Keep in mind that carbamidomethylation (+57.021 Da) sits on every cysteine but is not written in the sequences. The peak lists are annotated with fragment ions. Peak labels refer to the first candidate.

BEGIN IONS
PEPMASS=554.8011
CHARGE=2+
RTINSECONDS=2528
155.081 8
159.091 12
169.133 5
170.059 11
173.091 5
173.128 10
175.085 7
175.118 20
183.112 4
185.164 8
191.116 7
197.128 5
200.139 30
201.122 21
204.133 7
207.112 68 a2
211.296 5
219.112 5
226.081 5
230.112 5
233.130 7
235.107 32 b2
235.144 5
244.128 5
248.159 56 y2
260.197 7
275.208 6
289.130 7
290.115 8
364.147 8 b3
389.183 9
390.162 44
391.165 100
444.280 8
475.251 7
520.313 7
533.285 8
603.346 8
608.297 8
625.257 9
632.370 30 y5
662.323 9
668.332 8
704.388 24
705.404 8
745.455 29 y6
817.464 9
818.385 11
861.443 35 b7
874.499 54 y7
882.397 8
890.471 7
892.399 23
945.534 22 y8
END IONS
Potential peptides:
- YAEIVRD(+14.02)TK (about even, 60%)
- YAEIVR(+14.02)DTK (less likely, 30%)
Observed mass: 1107.588 Da

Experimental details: Cleavage enzyme: trypsin. Run on Q Exactive.